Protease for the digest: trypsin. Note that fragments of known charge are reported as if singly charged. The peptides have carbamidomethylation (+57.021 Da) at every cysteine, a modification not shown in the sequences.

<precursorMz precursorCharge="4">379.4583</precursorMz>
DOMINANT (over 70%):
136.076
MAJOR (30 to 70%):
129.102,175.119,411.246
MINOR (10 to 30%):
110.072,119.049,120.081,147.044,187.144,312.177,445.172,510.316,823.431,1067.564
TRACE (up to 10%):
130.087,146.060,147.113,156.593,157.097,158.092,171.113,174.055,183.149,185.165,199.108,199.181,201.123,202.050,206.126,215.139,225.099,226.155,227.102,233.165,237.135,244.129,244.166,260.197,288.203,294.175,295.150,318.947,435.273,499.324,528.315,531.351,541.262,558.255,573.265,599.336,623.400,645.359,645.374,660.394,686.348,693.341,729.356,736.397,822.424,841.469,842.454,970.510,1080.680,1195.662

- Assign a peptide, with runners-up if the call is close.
  1. YGVKPEW[+31.9898]LVVHR - probable, 90%

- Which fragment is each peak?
  imm. H 110.072, internal GV-CO 129.102, imm. Y 136.076, y2²⁺ 156.593, internal GV 157.097, y1-NH3 158.092, y1 175.119, internal PE-CO 199.108, y3²⁺ 206.126, internal KP 226.155, internal PE 227.102, internal VH 237.135, y2-NH3 295.150, y2 312.177, y3 411.246, internal PEW[+31.9898] 445.172, y4 510.316, internal PEW[+31.9898]L 558.255, internal KPEW[+31.9898] 573.265, y5 623.400, y6 841.469, y7 970.510, y8 1067.564, y9 1195.662

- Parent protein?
  Chromodomain-helicase-DNA-binding protein Mi-2 homolog isoform X1 (LOC118266664, A0A2H1WZF7, Spodoptera frugiperda), residues 597 to 608 (other genes whose proteins hold it: 1).

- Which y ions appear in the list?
  y1, y2, y3, y4, y5, y6, y7, y8 and y9.

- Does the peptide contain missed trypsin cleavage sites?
  No missed cleavages.